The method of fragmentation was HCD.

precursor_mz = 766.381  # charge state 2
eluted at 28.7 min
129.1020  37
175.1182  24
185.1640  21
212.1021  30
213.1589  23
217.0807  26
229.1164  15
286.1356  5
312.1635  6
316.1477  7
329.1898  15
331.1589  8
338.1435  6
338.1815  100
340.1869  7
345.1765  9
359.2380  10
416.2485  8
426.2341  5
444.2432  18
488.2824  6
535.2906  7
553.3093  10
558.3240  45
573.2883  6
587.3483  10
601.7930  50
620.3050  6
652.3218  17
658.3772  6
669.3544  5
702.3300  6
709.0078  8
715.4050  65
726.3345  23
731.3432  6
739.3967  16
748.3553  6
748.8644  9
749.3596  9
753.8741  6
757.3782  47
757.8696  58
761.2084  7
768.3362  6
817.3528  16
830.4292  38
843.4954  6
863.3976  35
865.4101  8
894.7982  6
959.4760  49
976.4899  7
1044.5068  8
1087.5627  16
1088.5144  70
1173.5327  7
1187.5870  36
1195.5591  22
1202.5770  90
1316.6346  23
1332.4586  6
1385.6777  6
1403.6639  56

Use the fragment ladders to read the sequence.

For the precursor at m/z 766.381 in charge state 2+, the neutral mass is 1530.747 Da.

The y series is read from the C-terminus and starts from water plus a proton (19.018):
y1 175.1182: +156.1004 = R
y3 359.2380: +184.1198 = a gap that may be A + L/I (this step gives no order)
y4 488.2824: +129.0444 = E
y5 587.3483: +99.0659 = V
y6 658.3772: +71.0289 = A
y7 715.4050: +57.0278 = G
y8 830.4292: +115.0242 = tentatively D
y9 959.4760: +129.0468 = E
y10 1088.5144: +129.0384 = E
y11 1187.5870: +99.0726 = V
y12 1316.6346: +129.0476 = E
y13 1403.6639: +87.0293 = S
Step from the final y ion to the whole peptide (MH+): 128.09 = K

From the N-terminus, the b series, with one proton (1.007) as its origin:
b? 345.1765: +344.1692 = a gap of unknown composition
b? 444.2432: +99.0667 = V
b? 573.2883: +129.0451 = E
b? 702.3300: +129.0417 = E
b? 817.3528: +115.0228 = tentatively D
b? 1173.5327: +356.1799 = a gap of unknown composition
Mass difference, last b ion to MH+ minus H2O: 340.21 = a gap of unknown composition

What the steps support is KSEVEE<115.0228>GAVE<184.1198>R; they leave the rest open.

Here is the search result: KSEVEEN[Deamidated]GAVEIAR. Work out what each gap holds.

N[Deamidated] weighs 115.027, for the gap of 115.0228.
IA weighs 184.121, for the gap of 184.1198.
The peptide's calculated mass is 1530.753 Da.

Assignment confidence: 0.99
Identified fragments: {"y1+": 175.1182, "int. SE": 217.0807, "int. EV": 229.1164, "int. SEV": 316.1477, "b3+": 345.1765, "y3+": 359.2380, "a4+": 416.2485, "b4-H2O+": 426.2341, "b4+": 444.2432, "y4+": 488.2824, "b5+": 573.2883, "y5+": 587.3483, "y6+": 658.3772, "b6+": 702.3300, "y7+": 715.4050, "prec-H2O++": 757.3782, "prec-NH3++": 757.8696, "b7+": 817.3528, "y8+": 830.4292, "y9+": 959.4760, "y10+": 1088.5144, "b11+": 1173.5327, "y11+": 1187.5870, "y12+": 1316.6346, "y13+": 1403.6639}